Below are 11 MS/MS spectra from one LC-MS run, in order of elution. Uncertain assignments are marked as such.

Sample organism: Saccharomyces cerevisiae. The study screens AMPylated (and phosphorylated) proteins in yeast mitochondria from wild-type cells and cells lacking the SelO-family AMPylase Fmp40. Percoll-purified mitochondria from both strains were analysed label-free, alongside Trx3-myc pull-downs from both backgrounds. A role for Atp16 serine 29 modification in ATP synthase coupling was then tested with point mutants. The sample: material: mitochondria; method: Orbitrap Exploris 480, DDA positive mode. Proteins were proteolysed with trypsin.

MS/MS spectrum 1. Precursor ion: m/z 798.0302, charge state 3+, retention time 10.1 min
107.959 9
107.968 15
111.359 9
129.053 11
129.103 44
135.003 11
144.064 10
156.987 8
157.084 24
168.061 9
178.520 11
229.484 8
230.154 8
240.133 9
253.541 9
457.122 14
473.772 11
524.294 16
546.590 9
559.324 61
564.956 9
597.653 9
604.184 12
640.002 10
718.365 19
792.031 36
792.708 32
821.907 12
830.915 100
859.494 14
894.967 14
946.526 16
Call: EDDDEKPQSGDETSATKPLSSR
ID confidence: 0.90
Alternatives: none found
Chemical formula: C95H154N28O44 | Theoretical neutral mass: 2391.0674 Da | Protein: Glutathione transferase 3 (GTT3, P39996) | Species: Saccharomyces cerevisiae | Measured neutral mass: 2391.069 Da | Order taken from the database: E1-E5, P7-Q8, S9-E12, A15-K17, P18-R22
Peak identities:
b(4)-H2O	457.122
y(9)++	473.772
y(10)++	524.294
y(5)	559.324
b(5)	604.184
y(14)++	718.365
prec-H2O+++	792.031
y(16)-H2O++	821.907
y(16)++	830.915
y(8)	859.494
y(17)++	894.967
y(9)	946.526

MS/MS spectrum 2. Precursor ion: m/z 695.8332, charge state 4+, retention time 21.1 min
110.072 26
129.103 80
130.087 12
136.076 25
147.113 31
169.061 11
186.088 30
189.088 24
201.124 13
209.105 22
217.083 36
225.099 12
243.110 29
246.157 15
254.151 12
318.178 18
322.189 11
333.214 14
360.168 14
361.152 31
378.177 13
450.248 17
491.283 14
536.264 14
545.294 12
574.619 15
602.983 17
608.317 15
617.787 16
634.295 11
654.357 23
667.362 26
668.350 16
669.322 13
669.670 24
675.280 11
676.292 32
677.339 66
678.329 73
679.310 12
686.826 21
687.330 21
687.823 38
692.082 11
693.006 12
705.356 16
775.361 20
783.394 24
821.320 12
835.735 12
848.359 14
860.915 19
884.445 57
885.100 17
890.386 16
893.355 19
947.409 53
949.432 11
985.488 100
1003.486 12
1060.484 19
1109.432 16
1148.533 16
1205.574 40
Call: KFNSIDSHNHSKPLDIGDVNEDGNK
ID confidence: 0.90
Alternatives: none found
Chemical formula: C117H182N36O43 | Theoretical neutral mass: 2779.3161 Da | Protein: Calcium-transporting ATPase 2 (PMC1, P38929) | Species: Saccharomyces cerevisiae | Measured neutral mass: 2779.304 Da | Order taken from the database: K1-F2, N3-D6, S7-S11, K12-D15, N20-E21, G23-N24
Peak identities:
imm(H)	110.072
y(1)-H2O	129.103
y(1)-NH3	130.087
y(1)	147.113
y(3)	318.178
internal-HSKP	450.248
b(11)++	634.295
b(18)+++	669.322
y(6)	676.292
b(6)	705.356
y(7)	775.361
b(21)+++	783.394
y(23)+++	835.735
b(15)++	860.915
y(8)	890.386
y(9)	947.409
b(18)++	1003.486
y(10)	1060.484

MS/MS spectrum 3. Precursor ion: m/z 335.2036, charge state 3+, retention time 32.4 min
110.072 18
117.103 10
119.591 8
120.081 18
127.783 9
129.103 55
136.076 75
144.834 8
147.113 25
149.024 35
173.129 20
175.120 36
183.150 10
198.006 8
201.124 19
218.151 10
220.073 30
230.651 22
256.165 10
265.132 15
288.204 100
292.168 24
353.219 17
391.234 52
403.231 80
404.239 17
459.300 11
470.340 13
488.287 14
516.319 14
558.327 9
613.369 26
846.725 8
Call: YKVPLDIR
ID confidence: 0.99
Alternatives: none found
Chemical formula: C47H78N12O12 | Theoretical neutral mass: 1002.5862 Da | Protein: Peroxisomal coenzyme A diphosphatase 1, peroxisomal (PCD1, Q12524) | Species: Saccharomyces cerevisiae | Measured neutral mass: 1002.589 Da | Order taken from the database: Y1-K2
Peak identities:
imm(Y)	136.076
y(1)	175.120
y(2)	288.204
b(2)	292.168
b(3)	391.234
y(3)	403.231
b(4)	488.287
y(4)	516.319
y(5)	613.369

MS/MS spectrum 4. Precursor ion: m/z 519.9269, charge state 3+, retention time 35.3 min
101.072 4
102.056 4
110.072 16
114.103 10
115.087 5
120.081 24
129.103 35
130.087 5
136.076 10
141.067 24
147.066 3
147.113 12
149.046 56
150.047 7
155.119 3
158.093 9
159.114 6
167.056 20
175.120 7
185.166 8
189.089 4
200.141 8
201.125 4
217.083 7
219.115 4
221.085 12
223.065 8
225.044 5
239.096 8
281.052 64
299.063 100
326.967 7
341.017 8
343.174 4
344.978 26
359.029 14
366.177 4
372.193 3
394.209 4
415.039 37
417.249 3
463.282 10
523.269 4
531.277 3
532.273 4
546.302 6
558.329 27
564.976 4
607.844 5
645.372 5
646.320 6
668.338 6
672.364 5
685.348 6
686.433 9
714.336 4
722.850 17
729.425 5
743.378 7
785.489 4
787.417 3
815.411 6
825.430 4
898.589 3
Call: IGDRPEFPNDLER
ID confidence: 0.90
Alternatives: none found
Chemical formula: C67H104N20O23 | Theoretical neutral mass: 1556.7583 Da | Protein: Probable phospholipase YOR022C, mitochondrial (YOR022C, Q12204) | Species: Saccharomyces cerevisiae | Measured neutral mass: 1556.759 Da | Order taken from the database: G2-E6, L11-E12
Peak identities:
imm(E)	102.056
imm(F)	120.081
y(1)-NH3	158.093
y(1)	175.120
y(6)++	372.193
y(3)	417.249
y(4)	532.273
y(5)	646.320
b(6)	668.338
y(12)-NH3++	714.336
y(12)++	722.850
y(6)	743.378
a(7)	787.417
b(7)	815.411

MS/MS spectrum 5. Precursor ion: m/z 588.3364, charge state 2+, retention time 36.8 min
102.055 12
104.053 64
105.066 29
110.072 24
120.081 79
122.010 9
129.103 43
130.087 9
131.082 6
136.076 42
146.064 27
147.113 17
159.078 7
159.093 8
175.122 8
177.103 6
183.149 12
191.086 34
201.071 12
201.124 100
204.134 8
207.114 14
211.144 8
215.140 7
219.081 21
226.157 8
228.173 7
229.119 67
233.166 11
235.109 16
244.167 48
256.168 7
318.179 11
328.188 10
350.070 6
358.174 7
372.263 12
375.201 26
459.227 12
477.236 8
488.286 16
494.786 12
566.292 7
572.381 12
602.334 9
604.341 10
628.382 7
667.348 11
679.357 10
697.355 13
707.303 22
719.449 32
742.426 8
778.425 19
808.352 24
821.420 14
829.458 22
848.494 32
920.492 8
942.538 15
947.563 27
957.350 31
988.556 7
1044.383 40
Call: KAFPNM(+15.99)VKPK
ID confidence: 0.90
Alternatives: none found
Chemical formula: C54H90N14O13S | Theoretical neutral mass: 1174.6533 Da | Protein: UPF0507 protein YML002W (YML002W, P0CF17) | Species: Saccharomyces cerevisiae | Measured neutral mass: 1174.658 Da | Order taken from the database: K1-F3, P4-V7
Peak identities:
imm(M)	104.053
imm(F)	120.081
y(1)-H2O	129.103
y(1)-NH3	130.087
y(1)	147.113
y(2)	244.167
y(3)	372.263
y(7)	829.458

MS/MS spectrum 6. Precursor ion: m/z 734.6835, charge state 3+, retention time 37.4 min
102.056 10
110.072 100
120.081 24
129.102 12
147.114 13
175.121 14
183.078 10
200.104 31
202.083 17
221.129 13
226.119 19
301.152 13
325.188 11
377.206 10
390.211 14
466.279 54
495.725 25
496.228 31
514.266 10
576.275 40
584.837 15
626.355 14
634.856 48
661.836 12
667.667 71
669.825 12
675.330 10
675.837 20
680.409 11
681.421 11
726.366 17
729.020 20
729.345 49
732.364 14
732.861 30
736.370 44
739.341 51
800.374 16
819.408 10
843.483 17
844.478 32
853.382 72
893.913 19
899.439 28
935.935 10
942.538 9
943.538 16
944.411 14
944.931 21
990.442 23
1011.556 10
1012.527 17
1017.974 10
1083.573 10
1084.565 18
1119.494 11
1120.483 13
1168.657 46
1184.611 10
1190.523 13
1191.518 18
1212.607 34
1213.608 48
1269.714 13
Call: SDGRPWTVIAEHNYGEGSAR
ID confidence: 0.99
Alternatives: none found
Chemical formula: C94H140N30O32 | Theoretical neutral mass: 2201.0250 Da | Protein: Homocitrate dehydratase, mitochondrial (ACO2, P39533) | Species: Saccharomyces cerevisiae | Measured neutral mass: 2201.029 Da | Order taken from the database: S1-T7, G15-E16, G17-A19
Peak identities:
imm(E)	102.056
imm(H)	110.072
y(1)	175.121
y(4)	390.211
y(9)++	495.725
y(9)++ isotope	496.228
y(6)	576.275
b(12)++	675.330
prec-NH3+++	729.020
b(13)++	732.364
y(7)	739.341
b(7)	800.374
y(8)	853.382
b(8)	899.439
y(9)	990.442
b(9)	1012.527
b(10)	1083.573
y(10)	1119.494
a(11)	1184.611
y(11)	1190.523
y(11) isotope	1191.518
b(11)	1212.607
b(11) isotope	1213.608

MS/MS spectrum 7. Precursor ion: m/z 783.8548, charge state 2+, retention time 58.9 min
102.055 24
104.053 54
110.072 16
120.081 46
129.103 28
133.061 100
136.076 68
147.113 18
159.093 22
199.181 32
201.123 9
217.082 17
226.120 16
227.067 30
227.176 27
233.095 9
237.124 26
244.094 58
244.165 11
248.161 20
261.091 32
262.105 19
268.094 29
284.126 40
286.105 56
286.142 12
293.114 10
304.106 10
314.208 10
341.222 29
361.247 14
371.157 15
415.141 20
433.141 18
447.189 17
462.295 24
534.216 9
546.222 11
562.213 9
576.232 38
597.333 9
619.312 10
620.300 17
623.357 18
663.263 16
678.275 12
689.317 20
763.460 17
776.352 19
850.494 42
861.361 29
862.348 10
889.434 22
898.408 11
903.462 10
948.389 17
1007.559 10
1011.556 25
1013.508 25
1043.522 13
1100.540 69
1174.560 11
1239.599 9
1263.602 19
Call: LISPGEYEIGDMEN
ID confidence: 0.99
Alternatives: none found
Chemical formula: C67H103N15O26S | Theoretical neutral mass: 1565.6919 Da | Protein: Uncharacterized ABC transporter ATP-binding protein YDR061W (YDR061W, Q12298) | Species: Saccharomyces cerevisiae | Measured neutral mass: 1565.695 Da | Order taken from the database: P4-E6, Y7-E8, I9-D11
Peak identities:
imm(E)	102.055
imm(M)	104.053
y(1)	133.061
imm(Y)	136.076
a(2)	199.181
b(2)	227.176
y(2)-H2O	244.094
y(2)	262.105
internal-PGE	284.126
internal-IGD	286.142
b(3)	314.208
internal-SPGE	371.157
internal-GDME	433.141
internal-PGEY	447.189
internal-PGEYE	576.232
b(6)	597.333
y(6)	678.275
internal-PGEYEI	689.317
b(8)	889.434
b(11)	1174.560

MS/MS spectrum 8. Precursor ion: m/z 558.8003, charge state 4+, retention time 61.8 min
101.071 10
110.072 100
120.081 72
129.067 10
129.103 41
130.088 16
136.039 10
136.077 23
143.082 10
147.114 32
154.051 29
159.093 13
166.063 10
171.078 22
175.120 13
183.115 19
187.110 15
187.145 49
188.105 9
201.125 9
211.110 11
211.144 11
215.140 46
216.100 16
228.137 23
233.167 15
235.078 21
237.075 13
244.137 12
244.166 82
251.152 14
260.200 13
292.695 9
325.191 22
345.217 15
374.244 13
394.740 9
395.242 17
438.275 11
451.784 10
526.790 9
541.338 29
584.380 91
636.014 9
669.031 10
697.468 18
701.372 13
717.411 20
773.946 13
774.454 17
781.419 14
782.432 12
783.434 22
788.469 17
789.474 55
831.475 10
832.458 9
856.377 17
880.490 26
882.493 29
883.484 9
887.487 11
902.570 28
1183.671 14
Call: INTNQDIHLDSFHLPLNLK
ID confidence: 0.99
Alternatives: none found
Chemical formula: C100H158N28O30 | Theoretical neutral mass: 2231.1699 Da | Protein: Serine/threonine-protein kinase YPK2/YKR2 (YPK2, P18961) | Species: Saccharomyces cerevisiae | Measured neutral mass: 2231.172 Da | Order taken from the database: I1-N2, T3-Q5, H8-L9, D10-H13
Peak identities:
imm(Q)	101.071
imm(H)	110.072
imm(F)	120.081
y(1)-H2O	129.103
y(1)-NH3	130.088
y(1)	147.114
b(2)-NH3	211.110
b(2)	228.137
y(4)++	244.166
y(2)	260.200
y(5)++	292.695
internal-PLN	325.191
y(3)	374.244
internal-LPLN	438.275
y(5)	584.380
y(17)+++	669.031
y(6)	697.468
y(12)++	717.411
y(13)++	773.946
y(13)++ isotope	774.454
y(14)++	831.475
y(10)	1183.671

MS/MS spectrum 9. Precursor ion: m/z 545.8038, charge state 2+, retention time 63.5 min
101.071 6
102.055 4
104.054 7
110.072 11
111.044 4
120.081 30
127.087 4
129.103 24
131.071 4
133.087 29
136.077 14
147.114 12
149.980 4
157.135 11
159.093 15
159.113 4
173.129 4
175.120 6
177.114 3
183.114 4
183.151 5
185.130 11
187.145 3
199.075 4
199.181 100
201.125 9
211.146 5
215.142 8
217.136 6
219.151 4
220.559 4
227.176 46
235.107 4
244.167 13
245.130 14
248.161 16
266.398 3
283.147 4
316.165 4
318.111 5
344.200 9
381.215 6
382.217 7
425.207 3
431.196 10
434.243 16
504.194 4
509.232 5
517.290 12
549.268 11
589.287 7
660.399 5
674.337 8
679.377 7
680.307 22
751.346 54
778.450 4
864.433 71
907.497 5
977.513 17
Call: ILIAMDWTK
ID confidence: 0.99
Alternatives: none found
Chemical formula: C51H83N11O13S | Theoretical neutral mass: 1089.5893 Da | Protein: External NADH-ubiquinone oxidoreductase 2, mitochondrial (NDE2, Q07500) | Species: Saccharomyces cerevisiae | Measured neutral mass: 1089.593 Da | Order taken from the database: none
Peak identities:
imm(M)	104.054
y(1)-H2O	129.103
y(1)	147.114
internal-IA-CO	157.135
imm(W)	159.093
internal-IA	185.130
a(2)	199.181
b(2)	227.176
y(2)	248.161
internal-AMD	318.111
internal-IAMD	431.196
y(3)	434.243
internal-AMDW	504.194
y(4)	549.268
y(5)	680.307
y(6)	751.346
y(7)	864.433
y(8)	977.513

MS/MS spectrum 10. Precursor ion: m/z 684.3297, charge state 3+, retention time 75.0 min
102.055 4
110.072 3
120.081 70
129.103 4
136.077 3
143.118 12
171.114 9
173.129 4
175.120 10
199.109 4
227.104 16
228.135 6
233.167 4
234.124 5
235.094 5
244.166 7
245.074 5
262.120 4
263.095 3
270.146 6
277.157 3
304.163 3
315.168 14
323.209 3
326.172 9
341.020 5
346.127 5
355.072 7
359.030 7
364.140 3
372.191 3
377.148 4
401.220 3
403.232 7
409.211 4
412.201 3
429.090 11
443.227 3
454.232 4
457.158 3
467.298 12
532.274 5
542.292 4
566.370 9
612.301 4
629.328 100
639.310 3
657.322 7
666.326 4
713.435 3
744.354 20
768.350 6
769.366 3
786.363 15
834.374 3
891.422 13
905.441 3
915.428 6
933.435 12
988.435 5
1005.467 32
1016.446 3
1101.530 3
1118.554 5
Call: EGKGWLWGLDEEYIAER
ID confidence: 0.60
Alternatives: none found
Measured neutral mass: 2049.967 Da
Peak identities:
a(1)	102.055
imm(Y)	136.077
y(1)	175.120
y(2)	304.163
b(3)	315.168
b(4)	372.191
y(7)-H2O	891.422

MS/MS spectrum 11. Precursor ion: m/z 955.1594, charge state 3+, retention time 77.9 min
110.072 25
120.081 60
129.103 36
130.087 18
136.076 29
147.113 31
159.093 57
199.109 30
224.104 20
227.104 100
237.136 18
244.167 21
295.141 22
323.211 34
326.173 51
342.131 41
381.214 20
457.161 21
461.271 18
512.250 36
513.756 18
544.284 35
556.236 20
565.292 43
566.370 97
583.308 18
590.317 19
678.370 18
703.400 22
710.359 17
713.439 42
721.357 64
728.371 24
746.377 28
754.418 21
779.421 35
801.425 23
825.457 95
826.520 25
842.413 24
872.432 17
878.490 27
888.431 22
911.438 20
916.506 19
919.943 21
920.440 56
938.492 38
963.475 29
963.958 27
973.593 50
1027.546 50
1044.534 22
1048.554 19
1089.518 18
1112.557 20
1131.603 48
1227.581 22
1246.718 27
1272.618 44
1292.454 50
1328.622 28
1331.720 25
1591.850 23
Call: HHLPEDITTIDPYSLSQNVIESLNK
ID confidence: 0.90
Alternatives: none found
Chemical formula: C126H199N33O43 | Theoretical neutral mass: 2862.4400 Da | Protein: MIOREX complex component 12 (MRX12, P47084) | Species: Saccharomyces cerevisiae | Measured neutral mass: 2862.456 Da | Order taken from the database: H1-I7, T8-D11, P12-Y13, S14-L15, S16-Q17, N18-V19, S22-N24
Peak identities:
imm(H)	110.072
y(1)-H2O	129.103
y(1)-NH3	130.087
imm(Y)	136.076
y(1)	147.113
y(4)	461.271
b(9)-H2O++	513.756
y(5)	590.317
y(6)	703.400
b(7)	842.413
y(8)	916.506
y(9)-NH3	1027.546
y(10)	1131.603
b(11)	1272.618
y(12)	1331.720
y(14)	1591.850